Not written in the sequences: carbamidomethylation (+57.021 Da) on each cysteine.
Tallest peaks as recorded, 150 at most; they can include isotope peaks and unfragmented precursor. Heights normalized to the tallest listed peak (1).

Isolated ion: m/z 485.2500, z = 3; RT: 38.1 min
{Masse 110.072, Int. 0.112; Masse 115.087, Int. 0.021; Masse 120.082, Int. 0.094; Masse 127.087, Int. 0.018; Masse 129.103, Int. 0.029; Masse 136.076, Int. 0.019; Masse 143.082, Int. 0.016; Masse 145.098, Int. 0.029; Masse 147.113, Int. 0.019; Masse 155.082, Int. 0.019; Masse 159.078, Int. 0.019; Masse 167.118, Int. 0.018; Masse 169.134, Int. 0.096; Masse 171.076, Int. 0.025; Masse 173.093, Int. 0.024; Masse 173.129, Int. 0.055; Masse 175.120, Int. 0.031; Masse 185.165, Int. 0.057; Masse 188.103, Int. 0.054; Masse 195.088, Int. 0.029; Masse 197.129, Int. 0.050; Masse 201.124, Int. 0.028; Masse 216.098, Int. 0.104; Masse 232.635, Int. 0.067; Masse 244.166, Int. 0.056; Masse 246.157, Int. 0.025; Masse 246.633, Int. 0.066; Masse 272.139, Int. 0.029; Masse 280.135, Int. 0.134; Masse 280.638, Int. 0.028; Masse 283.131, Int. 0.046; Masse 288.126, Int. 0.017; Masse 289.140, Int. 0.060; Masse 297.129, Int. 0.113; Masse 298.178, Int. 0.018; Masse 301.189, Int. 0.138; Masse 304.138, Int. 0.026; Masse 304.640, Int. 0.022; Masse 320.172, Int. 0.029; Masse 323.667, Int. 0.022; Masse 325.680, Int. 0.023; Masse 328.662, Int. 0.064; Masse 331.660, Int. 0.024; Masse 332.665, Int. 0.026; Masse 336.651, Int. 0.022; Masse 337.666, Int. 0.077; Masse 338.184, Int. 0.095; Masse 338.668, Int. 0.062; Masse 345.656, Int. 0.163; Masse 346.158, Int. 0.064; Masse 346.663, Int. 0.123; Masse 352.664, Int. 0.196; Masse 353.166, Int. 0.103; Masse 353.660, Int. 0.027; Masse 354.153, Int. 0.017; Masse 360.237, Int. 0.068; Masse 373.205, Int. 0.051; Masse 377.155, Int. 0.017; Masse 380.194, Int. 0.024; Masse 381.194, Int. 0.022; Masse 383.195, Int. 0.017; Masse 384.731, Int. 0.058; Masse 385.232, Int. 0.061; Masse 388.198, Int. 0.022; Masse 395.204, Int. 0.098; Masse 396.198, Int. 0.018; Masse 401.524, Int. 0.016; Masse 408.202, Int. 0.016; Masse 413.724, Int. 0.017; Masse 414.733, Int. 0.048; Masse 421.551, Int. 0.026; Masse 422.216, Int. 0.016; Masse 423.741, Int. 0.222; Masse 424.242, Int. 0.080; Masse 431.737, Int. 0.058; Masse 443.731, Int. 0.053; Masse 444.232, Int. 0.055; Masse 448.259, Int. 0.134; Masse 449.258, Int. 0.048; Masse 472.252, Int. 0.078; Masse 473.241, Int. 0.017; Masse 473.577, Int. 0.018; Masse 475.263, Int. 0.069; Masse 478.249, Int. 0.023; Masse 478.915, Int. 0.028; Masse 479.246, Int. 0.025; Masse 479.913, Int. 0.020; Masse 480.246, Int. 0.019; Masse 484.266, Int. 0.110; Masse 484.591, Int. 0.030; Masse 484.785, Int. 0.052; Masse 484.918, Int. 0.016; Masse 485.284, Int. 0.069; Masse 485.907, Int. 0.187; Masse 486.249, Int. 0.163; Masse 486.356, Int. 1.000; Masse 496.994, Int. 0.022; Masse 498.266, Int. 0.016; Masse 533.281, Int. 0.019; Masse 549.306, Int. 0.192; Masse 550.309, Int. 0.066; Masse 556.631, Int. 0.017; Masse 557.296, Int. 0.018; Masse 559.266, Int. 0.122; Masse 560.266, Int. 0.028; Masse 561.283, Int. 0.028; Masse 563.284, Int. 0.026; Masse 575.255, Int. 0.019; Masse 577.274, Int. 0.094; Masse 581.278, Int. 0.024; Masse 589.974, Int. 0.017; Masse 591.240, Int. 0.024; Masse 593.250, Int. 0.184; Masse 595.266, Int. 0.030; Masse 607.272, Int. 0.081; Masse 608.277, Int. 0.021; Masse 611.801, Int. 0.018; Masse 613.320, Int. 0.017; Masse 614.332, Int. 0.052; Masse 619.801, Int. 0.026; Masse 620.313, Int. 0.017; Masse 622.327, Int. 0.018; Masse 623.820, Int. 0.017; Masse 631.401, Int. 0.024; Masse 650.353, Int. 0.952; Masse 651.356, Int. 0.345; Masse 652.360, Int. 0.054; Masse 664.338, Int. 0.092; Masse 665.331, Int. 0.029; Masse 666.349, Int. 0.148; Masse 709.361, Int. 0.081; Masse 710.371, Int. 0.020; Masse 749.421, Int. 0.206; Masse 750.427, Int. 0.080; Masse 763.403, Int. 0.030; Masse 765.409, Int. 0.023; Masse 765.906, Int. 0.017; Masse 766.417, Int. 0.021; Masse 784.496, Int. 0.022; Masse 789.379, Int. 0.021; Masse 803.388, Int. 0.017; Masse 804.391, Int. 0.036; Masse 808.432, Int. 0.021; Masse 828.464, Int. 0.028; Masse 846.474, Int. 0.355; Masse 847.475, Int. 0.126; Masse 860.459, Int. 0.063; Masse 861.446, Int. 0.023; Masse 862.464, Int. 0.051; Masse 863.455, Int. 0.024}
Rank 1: (carb)-LHGPCPVTTFGPK
Probability: 90%
Elemental formula: C65H100N18O18S
Share of listed intensity explained: 35%
Bonds covered: 8 of 12
From protein: NAD kinase (NADK, O95544)
Residues: 65-77
Taxon: Homo sapiens
Observed mass: 1452.728 Da
Fragment matches: 110.072 = Imm-H | 120.082 = Imm-F | 129.103 = a1 | 147.113 = y1 | 244.166 = y2 | 298.178 = internal PVT | 301.189 = y3 | 325.680 = y6^2 | 414.733 = y8-H2O^2 | 423.741 = y8^2 | 424.242 = y8^2 13C | 448.259 = y4 | 449.258 = y4 13C | 549.306 = y5 | 550.309 = y5 13C | 577.274 = b10^2 | 650.353 = y6 | 651.356 = y6 13C | 652.360 = y6 13C2 | 749.421 = y7 | 750.427 = y7 13C | 804.391 = b7 | 828.464 = y8-H2O | 846.474 = y8 | 847.475 = y8 13C

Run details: Source organism: Homo sapiens. Ions fragmented via HCD.